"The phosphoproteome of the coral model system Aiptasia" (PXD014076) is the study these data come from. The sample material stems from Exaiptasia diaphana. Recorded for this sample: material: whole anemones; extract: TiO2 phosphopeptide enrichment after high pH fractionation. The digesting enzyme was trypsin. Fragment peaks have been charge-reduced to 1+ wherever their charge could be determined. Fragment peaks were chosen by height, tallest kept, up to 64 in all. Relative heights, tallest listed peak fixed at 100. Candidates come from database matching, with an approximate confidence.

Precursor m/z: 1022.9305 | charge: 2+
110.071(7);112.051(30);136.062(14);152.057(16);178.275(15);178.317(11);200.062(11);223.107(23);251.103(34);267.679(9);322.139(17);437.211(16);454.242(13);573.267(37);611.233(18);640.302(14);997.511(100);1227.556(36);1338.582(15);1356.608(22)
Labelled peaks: [(454.24, "y(4)"), (640.30, "y(6)"), (997.51, "y(9)"), (1227.56, "y(11)"), (1356.61, "y(12)"), (251.10, "b(2)"), (322.14, "b(3)"), (437.21, "y(4)-NH3"), (1338.58, "y(12)-H2O"), (223.11, "a(2)"), (110.07, "imm(H)")]
Sequence: SYATS(ph)VEDDPFIDAHIAN, probability 55% or SYAT(ph)SVEDDPFIDAHIAN, probability 35%
Too few site-determining ions to place the modification firmly.
Measured neutral mass: 2043.846 Da